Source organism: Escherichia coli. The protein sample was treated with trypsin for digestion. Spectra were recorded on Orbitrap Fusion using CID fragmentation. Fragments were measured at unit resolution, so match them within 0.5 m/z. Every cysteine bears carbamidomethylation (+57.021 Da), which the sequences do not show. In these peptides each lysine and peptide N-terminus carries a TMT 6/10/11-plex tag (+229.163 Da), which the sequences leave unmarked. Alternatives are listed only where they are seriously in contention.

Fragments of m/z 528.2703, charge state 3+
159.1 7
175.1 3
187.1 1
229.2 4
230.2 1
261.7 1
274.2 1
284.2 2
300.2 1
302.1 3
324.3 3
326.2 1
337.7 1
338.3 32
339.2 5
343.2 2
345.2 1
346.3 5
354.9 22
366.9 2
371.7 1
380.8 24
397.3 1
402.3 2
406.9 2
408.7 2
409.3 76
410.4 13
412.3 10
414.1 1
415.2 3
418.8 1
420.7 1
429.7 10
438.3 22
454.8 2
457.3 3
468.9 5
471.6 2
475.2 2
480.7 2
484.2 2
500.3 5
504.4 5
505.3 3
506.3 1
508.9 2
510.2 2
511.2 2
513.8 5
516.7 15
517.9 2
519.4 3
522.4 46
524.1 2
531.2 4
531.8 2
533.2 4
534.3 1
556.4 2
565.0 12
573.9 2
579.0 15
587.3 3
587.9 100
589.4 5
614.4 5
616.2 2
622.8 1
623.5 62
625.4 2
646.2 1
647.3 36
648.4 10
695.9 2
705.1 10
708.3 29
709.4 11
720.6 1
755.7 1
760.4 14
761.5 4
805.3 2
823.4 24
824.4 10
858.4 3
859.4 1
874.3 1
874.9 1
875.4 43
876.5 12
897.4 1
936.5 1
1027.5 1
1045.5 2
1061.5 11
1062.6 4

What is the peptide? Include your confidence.
DGMNLDWLAYR (0.99)

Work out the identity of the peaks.
| m/z | ion |
|---|---|
| 587.9 | b8++ |
| 409.3 | y3 |
| 623.5 | b9++ |
| 875.4 | b6 |
| 647.3 | b4 |
| 338.3 | y2 |
| 708.3 | y5 |
| 823.4 | y6 |
| 380.8 | b5++ |
| 438.3 | b6++ |
| 354.9 | y5++ |
| 516.7 | y8-H2O++ |
| 579.0 | b8-H2O++ |
| 760.4 | b5 |
| 410.4 | y3 iso1 |
| 876.5 | b6 iso1 |
| 1061.5 | b7 |
| 709.4 | y5 iso1 |
| 824.4 | y6 iso1 |
| 412.3 | y6++ |
| 705.1 | b10++ |
| 648.4 | b4 iso1 |
| 159.1 | imm W |
| 468.9 | y7++ |
| 614.4 | b9-H2O++ |
| 533.2 | b3 |
| 1062.6 | b7 iso1 |
| 761.5 | b5 iso1 |
| 531.2 | b7++ |
| 175.1 | y1 |
| 858.4 | b6-NH3 |
| 402.3 | b2 |
| 805.3 | y6-H2O |
| 534.3 | b3 iso1 |
| 859.4 | b6-NH3 iso1 |

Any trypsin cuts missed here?
No missed cleavages.

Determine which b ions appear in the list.
b2, b3, b4, b5, b6, b7, b8, b9 and b10.